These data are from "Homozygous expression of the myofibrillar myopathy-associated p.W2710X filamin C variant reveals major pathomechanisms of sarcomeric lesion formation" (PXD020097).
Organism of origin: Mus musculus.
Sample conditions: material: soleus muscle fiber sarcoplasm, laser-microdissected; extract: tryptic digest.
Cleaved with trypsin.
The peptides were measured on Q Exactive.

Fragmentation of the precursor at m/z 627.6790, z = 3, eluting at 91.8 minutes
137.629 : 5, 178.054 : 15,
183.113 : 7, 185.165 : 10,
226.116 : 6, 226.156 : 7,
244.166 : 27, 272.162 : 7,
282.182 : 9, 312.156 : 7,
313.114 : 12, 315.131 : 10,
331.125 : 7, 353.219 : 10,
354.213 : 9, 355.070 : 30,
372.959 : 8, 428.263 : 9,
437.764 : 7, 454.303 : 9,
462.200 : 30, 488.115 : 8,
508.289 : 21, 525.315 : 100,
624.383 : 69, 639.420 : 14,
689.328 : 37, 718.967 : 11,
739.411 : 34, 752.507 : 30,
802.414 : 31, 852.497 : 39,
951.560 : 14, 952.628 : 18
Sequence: (cam)-AEGFINLQVIDVPGPVR [fair]
Labelled peaks: 312.156 = int DVP; 315.131 = b3; 354.213 = y3-NH3; 428.263 = y4; 454.303 = int LQVI; 462.200 = b4; 508.289 = y5-NH3; 525.315 = y5; 624.383 = y6; 689.328 = b6; 739.411 = y7; 802.414 = b7; 852.497 = y8; 951.560 = y9